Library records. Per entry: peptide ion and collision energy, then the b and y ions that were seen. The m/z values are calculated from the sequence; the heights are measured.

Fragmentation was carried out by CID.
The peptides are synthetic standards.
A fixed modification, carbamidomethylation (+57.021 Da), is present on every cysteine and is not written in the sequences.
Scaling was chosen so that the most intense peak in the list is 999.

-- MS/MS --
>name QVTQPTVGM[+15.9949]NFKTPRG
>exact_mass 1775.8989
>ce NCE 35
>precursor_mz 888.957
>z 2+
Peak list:
329.182 (270) <b3>
430.241 (243) <y4>
457.241 (54) <b4>
558.336 (81) <y5>
660.840 (405) <y12++>
705.404 (54) <y6>
724.864 (162) <b13++>
754.409 (81) <b7>
773.390 (135) <b14++>
775.393 (540) <y14++>
811.431 (81) <b8>
819.447 (135) <y7>
824.927 (81) <y15++>
851.441 (54) <b15++>
966.483 (54) <y8>
1023.504 (486) <y9>
1122.572 (54) <y10>
1320.673 (999) <y12>
1347.673 (81) <b12>
1448.720 (54) <b13>
1549.779 (54) <y14>

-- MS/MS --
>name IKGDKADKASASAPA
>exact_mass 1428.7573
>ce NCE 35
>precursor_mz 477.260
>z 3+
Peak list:
187.108 (284) <y2>
242.186 (25) <b2>
258.145 (12) <y3>
409.206 (25) <y9++>
414.235 (12) <b4>
543.301 (37) <b11++>
566.286 (37) <y12++>
586.817 (49) <b12++>
594.796 (86) <y13++>
613.367 (210) <b6>
622.336 (999) <b13++>
658.844 (25) <y14++>
728.394 (25) <b7>

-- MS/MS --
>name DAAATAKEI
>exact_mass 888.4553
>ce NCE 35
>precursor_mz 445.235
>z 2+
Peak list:
132.102 (90) <y1>
187.071 (410) <b2>
230.642 (10) <y4++>
258.108 (579) <b3>
261.145 (130) <y2>
315.166 (10) <b7++>
329.146 (559) <b4>
352.203 (70) <y7++>
379.688 (150) <b8++>
387.721 (20) <y8++>
389.239 (180) <y3>
430.193 (330) <b5>
460.277 (430) <y4>
501.230 (210) <b6>
561.324 (999) <y5>
629.325 (190) <b7>
632.361 (739) <y6>
703.398 (490) <y7>
758.368 (869) <b8>